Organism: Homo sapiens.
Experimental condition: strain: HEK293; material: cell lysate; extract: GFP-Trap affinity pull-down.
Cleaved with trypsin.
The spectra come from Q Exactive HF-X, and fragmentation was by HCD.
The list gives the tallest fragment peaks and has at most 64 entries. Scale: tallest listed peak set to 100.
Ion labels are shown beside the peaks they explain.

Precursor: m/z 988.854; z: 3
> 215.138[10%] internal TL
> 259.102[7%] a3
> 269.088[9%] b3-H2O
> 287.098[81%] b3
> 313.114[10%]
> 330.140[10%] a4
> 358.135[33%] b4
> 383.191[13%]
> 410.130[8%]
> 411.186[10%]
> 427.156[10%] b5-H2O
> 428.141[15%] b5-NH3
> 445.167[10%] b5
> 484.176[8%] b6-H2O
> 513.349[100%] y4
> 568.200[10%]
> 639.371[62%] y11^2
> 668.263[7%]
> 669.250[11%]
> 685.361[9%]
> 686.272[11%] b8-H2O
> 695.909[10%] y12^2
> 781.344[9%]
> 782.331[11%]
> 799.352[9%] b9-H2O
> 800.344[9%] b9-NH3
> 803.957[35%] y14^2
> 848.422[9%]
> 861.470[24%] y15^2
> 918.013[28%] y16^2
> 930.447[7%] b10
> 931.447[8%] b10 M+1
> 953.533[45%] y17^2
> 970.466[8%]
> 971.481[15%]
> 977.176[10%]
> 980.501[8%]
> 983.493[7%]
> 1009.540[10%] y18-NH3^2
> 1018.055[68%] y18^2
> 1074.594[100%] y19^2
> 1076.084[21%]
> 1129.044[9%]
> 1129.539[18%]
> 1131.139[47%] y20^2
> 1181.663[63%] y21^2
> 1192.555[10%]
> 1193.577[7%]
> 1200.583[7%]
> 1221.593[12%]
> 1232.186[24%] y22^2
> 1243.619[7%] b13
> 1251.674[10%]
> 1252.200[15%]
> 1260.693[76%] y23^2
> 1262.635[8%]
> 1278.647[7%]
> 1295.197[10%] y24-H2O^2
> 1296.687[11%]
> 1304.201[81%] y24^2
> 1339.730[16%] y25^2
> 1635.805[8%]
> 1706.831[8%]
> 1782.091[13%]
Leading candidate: DGNASGTTLLEALDCILPPTRPTDKPLR (prob. 99%)
Molecular formula: C127H214N36O43S
Intensity explained: 77%
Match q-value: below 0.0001
Observed mass: 2963.540 Da
Residues the ladder does not order: D1-N3, C15-I16, P18-D24, K25-R28